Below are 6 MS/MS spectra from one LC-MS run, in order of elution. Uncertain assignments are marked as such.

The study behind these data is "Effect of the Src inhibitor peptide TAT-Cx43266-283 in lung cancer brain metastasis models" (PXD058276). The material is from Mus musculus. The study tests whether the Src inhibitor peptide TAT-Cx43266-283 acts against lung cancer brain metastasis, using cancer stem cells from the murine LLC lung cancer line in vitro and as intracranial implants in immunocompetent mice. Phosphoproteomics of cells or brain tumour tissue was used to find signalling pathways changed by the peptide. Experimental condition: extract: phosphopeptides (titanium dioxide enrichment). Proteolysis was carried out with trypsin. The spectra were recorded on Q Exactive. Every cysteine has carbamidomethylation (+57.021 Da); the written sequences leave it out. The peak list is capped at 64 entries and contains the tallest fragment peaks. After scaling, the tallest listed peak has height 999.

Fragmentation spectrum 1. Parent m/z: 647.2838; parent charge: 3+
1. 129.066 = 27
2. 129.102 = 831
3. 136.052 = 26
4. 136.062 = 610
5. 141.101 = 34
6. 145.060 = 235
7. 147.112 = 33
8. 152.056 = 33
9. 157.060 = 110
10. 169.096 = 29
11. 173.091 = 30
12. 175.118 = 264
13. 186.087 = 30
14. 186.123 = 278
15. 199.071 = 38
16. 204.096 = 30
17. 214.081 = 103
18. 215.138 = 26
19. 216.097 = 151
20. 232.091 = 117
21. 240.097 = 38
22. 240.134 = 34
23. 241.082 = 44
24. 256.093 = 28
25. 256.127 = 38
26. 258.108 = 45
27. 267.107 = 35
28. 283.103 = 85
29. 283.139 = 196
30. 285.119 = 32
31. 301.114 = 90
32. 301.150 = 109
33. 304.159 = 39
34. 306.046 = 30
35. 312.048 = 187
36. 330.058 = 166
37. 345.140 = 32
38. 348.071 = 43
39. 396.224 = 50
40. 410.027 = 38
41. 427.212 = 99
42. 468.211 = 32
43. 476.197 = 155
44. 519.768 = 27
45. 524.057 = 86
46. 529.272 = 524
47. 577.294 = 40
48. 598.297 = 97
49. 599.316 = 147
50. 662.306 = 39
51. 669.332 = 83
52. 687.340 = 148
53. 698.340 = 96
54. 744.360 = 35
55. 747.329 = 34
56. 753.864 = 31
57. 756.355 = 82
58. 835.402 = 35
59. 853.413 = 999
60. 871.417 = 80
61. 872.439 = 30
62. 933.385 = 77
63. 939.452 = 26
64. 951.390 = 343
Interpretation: SGSSQELDGKPSAS(+79.97)PQER 0.90 or SGSSQELDGKPS(+79.97)ASPQER 0.10
The site of the modification is ambiguous.
Molecular formula: C74H123N24O35P
Precursor mass error: -1.3 ppm
Species: Mus musculus
Neutral mass: 1938.830 Da
Explained peaks (first sequence):
m/z 145.060: b2
m/z 175.118: y1
m/z 186.123: internal GK
m/z 204.096: a3
m/z 214.081: b3-H2O
m/z 216.097: internal SQ
m/z 232.091: b3
m/z 240.097: internal QE-H2O
m/z 256.127: internal PSA
m/z 258.108: internal QE
m/z 301.114: b4-H2O
m/z 301.150: internal DGK
m/z 304.159: y2
m/z 345.140: internal SQE
m/z 427.212: y8-H3PO4++
m/z 476.197: y8++
m/z 519.768: y10-H3PO4++
m/z 529.272: y4
m/z 598.297: y5-H3PO4
m/z 669.332: y6-H3PO4
m/z 698.340: y13-H3PO4++
m/z 747.329: y13++
m/z 756.355: y7-H3PO4
m/z 853.413: y8-H3PO4
m/z 933.385: y8-H2O
m/z 951.390: y8

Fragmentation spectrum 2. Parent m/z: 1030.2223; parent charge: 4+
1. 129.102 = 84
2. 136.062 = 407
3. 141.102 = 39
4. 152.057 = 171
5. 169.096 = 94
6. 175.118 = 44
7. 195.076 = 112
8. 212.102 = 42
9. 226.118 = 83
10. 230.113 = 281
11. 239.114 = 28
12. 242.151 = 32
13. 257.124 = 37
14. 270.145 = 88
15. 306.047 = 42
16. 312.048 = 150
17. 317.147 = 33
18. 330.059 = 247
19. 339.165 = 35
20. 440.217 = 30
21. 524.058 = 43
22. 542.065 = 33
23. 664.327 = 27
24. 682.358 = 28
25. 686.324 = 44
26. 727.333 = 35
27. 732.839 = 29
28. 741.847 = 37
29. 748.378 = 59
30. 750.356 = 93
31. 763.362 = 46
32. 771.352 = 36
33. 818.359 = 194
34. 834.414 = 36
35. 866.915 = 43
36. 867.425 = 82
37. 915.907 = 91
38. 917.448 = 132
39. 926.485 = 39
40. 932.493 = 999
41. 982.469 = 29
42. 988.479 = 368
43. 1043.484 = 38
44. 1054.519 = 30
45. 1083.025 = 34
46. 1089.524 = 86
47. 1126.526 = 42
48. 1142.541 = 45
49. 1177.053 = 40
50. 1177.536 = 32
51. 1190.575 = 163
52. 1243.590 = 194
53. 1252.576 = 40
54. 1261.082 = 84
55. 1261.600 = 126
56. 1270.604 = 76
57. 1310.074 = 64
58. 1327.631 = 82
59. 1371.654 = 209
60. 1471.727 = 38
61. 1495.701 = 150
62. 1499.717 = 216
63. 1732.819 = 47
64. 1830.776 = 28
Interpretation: TQSEESRPQSLQQPATSTTETPAS(+79.97)PAHTTPQTQNTSGR 0.98
Molecular formula: C163H266N53O70P
Precursor mass error: -0.5 ppm
Species: Mus musculus
Neutral mass: 4116.860 Da
Explained peaks:
m/z 141.102: internal PA-CO
m/z 169.096: internal PA
m/z 175.118: y1
m/z 212.102: b2-H2O
m/z 226.118: internal PQ
m/z 230.113: b2
m/z 239.114: internal HT
m/z 242.151: internal LQ
m/z 257.124: internal QQ
m/z 270.145: internal PAT
m/z 317.147: b3
m/z 664.327: y12++
m/z 686.324: b12++
m/z 741.847: b13-NH3++
m/z 748.378: y14++
m/z 750.356: b13++
m/z 763.362: y7
m/z 818.359: b7
m/z 834.414: b15++
m/z 866.915: y17-H3PO4++
m/z 867.425: y17-H3PO4++ iso1
m/z 915.907: y17++
m/z 917.448: y18-H3PO4++
m/z 988.479: y9
m/z 1043.484: b9
m/z 1083.025: y21-H3PO4++
m/z 1089.524: y10
m/z 1126.526: y22-H3PO4++
m/z 1177.053: y23-H3PO4++
m/z 1190.575: y11
m/z 1243.590: b11
m/z 1252.576: y24-H2O++
m/z 1261.082: y25-H3PO4++
m/z 1310.074: y25++
m/z 1327.631: y12
m/z 1371.654: b12
m/z 1495.701: y14
m/z 1499.717: b13
m/z 1732.819: y17-H3PO4

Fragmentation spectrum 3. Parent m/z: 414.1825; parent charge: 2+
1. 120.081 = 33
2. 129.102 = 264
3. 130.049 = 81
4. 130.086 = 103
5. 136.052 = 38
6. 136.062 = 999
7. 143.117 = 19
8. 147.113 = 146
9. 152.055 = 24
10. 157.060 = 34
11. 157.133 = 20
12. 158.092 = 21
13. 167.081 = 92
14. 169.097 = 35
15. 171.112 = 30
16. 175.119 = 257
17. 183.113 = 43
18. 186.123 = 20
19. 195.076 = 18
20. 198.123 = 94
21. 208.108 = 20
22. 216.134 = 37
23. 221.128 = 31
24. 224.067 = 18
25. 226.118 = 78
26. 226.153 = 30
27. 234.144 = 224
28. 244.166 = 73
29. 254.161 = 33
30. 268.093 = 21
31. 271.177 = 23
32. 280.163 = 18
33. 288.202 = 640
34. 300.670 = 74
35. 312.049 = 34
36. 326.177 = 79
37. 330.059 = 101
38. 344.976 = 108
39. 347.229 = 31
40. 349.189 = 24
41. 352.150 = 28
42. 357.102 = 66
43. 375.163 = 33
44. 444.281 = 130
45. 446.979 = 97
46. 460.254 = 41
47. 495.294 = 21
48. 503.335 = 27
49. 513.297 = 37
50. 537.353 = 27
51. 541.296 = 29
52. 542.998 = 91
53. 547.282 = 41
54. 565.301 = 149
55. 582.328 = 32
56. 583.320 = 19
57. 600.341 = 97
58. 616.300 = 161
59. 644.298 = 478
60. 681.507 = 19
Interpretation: (+42.01)-SSS(+79.97)PLSK 0.90 or (+42.01)-SS(+79.97)SPLSK 0.10
The site of the modification is ambiguous.
Molecular formula: C31H55N8O16P
Precursor mass error: +3.7 ppm
Species: Mus musculus
Neutral mass: 826.350 Da
Explained peaks (first sequence):
m/z 129.102: y1-H2O
m/z 130.049: b1
m/z 130.086: y1-NH3
m/z 147.113: y1
m/z 216.134: y2-H2O
m/z 234.144: y2
m/z 300.670: y6-H3PO4++
m/z 347.229: y3
m/z 444.281: y4
m/z 513.297: y5-H3PO4
m/z 600.341: y6-H3PO4

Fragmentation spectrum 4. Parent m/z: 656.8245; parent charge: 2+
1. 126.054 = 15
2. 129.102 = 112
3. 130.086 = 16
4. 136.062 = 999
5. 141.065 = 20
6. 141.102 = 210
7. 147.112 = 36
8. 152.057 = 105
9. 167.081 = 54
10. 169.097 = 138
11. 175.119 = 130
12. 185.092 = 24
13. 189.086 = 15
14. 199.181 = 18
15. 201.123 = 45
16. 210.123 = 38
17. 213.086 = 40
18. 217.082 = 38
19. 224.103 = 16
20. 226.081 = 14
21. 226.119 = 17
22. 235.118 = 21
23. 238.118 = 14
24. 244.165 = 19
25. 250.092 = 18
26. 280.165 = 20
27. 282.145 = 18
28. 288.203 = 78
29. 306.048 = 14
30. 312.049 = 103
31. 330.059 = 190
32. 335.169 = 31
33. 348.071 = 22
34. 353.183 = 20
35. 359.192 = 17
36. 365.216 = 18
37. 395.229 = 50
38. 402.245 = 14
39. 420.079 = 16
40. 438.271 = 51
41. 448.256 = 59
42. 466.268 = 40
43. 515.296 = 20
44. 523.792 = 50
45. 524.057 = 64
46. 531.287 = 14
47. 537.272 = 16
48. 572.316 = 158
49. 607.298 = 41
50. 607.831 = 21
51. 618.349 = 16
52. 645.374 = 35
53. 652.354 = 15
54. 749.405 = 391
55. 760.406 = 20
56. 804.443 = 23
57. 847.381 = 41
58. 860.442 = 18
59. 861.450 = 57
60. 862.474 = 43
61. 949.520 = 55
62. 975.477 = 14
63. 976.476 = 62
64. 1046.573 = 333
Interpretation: APPSLPHS(+79.97)ASLR 0.60 or APPSLPHSAS(+79.97)LR 0.40
The site of the modification is ambiguous.
Species: Mus musculus
Neutral mass: 1311.634 Da
Explained peaks (first sequence):
m/z 141.102: a2
m/z 167.081: internal PS-H2O
m/z 169.097: b2
m/z 175.119: y1
m/z 185.092: internal PS
m/z 201.123: internal SL
m/z 235.118: internal PH
m/z 282.145: internal PPS
m/z 288.203: y2
m/z 335.169: b4-H2O
m/z 353.183: b4
m/z 395.229: internal PPSL
m/z 438.271: a5
m/z 448.256: b5-H2O
m/z 466.268: b5
m/z 515.296: y5-H3PO4
m/z 523.792: y10-H3PO4++
m/z 572.316: y11-H3PO4++
m/z 607.831: parent-H3PO4++
m/z 652.354: y6-H3PO4
m/z 749.405: y7-H3PO4
m/z 847.381: y7
m/z 949.520: y9-H3PO4
m/z 1046.573: y10-H3PO4

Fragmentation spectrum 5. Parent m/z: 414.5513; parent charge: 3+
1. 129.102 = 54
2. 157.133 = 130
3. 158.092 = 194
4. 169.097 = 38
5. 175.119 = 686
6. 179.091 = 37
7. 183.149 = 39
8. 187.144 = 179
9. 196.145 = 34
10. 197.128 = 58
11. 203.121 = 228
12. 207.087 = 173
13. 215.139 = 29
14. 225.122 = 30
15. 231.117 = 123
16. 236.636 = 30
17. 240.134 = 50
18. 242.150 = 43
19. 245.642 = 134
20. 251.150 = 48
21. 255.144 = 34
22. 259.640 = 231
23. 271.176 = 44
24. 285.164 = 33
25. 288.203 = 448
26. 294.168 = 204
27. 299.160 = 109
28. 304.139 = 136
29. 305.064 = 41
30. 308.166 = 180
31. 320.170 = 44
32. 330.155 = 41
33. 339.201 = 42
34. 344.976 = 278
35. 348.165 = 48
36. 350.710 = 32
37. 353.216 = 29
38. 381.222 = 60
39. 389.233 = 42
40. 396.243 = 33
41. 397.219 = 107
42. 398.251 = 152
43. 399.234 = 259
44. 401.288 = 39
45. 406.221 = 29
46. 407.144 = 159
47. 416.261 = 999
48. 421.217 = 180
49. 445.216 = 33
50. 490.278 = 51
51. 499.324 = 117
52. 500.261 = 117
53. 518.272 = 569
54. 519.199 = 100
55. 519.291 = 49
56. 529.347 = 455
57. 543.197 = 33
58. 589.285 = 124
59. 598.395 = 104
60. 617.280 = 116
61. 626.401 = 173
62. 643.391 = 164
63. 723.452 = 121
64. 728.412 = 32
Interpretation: TLHS(+79.97)PPLQLR 0.85 or T(+79.97)LHSPPLQLR 0.15
The site of the modification is ambiguous.
Molecular formula: C52H89N16O17P
Precursor mass error: -0.7 ppm
Species: Mus musculus
Neutral mass: 1240.632 Da
Explained peaks (first sequence):
m/z 158.092: y1-NH3
m/z 175.119: y1
m/z 187.144: a2
m/z 197.128: b2-H2O
m/z 215.139: b2
m/z 242.150: internal LQ
m/z 251.150: internal LH
m/z 259.640: b5-H3PO4++
m/z 271.176: y2-NH3
m/z 288.203: y2
m/z 305.064: internal HS(+79.97)
m/z 308.166: b6-H3PO4++
m/z 339.201: internal PLQ
m/z 398.251: y3-H2O
m/z 399.234: y3-NH3
m/z 416.261: y3
m/z 421.217: b4-H3PO4
m/z 518.272: b5-H3PO4
m/z 519.199: b4
m/z 529.347: y4
m/z 626.401: y5
m/z 723.452: y6
m/z 728.412: b7-H3PO4

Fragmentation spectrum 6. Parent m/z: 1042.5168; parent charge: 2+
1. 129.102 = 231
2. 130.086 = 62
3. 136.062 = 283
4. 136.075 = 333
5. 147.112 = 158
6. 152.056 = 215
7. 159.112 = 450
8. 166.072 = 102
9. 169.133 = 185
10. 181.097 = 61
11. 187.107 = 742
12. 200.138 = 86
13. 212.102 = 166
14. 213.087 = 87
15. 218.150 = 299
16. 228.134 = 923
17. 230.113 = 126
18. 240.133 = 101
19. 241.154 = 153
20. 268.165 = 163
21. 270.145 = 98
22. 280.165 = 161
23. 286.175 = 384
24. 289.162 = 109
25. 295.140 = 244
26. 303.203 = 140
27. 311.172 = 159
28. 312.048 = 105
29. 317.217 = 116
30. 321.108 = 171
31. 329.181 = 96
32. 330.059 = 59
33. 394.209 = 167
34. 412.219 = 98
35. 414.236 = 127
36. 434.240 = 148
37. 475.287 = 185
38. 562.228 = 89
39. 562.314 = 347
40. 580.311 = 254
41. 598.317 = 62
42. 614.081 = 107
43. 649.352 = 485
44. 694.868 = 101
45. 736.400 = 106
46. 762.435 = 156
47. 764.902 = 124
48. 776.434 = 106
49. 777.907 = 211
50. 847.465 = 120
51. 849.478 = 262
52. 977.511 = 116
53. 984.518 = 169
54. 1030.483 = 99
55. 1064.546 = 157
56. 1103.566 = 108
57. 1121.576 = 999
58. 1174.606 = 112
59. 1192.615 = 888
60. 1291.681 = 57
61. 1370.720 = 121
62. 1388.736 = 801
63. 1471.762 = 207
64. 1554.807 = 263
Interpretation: SVVQTT(+79.97)PVAGSQSLSSGTVAK 0.95
Molecular formula: C84H147N24O35P
Precursor mass error: -0.4 ppm
Species: Mus musculus
Neutral mass: 2083.019 Da
Explained peaks:
m/z 129.102: y1-H2O
m/z 130.086: y1-NH3
m/z 147.112: y1
m/z 159.112: a2
m/z 187.107: b2
m/z 200.138: y2-H2O
m/z 212.102: internal QT-H2O
m/z 218.150: y2
m/z 228.134: internal VQ
m/z 230.113: internal QT
m/z 268.165: b3-H2O
m/z 286.175: b3
m/z 311.172: internal VQT-H2O
m/z 317.217: y3
m/z 329.181: internal VQT
m/z 412.219: internal PVAGS
m/z 414.236: b4
m/z 475.287: y5
m/z 562.314: y6
m/z 598.317: b6-H3PO4
m/z 649.352: y7
m/z 694.868: y15++
m/z 762.435: y8
m/z 977.511: y10
m/z 1064.546: y11
m/z 1103.566: y12-H2O
m/z 1121.576: y12
m/z 1174.606: y13-H2O
m/z 1192.615: y13
m/z 1291.681: y14
m/z 1370.720: y15-H2O
m/z 1388.736: y15
m/z 1471.762: y16-H3PO4